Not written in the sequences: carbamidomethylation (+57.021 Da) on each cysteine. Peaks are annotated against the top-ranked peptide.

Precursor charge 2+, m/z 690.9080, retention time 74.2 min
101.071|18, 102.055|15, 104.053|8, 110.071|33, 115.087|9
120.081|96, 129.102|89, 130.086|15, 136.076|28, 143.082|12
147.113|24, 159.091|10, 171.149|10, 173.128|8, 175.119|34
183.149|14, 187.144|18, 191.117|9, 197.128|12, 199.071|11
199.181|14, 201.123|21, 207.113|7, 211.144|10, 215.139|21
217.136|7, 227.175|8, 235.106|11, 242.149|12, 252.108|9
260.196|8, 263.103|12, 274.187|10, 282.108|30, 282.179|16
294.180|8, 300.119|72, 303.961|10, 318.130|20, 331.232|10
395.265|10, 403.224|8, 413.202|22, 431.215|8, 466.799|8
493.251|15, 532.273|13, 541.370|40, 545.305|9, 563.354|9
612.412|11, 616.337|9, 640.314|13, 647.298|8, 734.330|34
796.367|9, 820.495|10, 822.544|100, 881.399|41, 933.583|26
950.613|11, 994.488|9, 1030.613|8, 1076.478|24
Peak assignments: 147.11 [y1], 260.20 [y2], 331.23 [y3], 541.37 [y5], 612.41 [y6], 822.54 [y8], 950.61 [y9], 318.13 [b3], 431.22 [b4], 129.10 [y1-H2O], 130.09 [y1-NH3], 933.58 [y9-NH3], 199.07 [b2-H2O], 300.12 [b3-H2O], 413.20 [b4-H2O], 282.18 [internal PLA], 395.27 [internal LAPI], 563.35 [internal PLAPIA], 101.07 [imm. Q]
Possible peptides:
  DTTLQPLAPIALK (almost certain)
Molecular formula: C63H109N15O19 | Theoretical neutral mass: 1379.8024 Da | Precursor error: -0.7 ppm | Explained intensity: 42% | Bond coverage: 8 of 12 | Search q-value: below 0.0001 | Organism: Mus musculus

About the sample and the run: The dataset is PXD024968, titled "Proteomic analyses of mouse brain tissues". The analysed material came from Mus musculus. Protein cleavage by trypsin. Spectra were acquired by HCD fragmentation; the instrument was Q Exactive HF.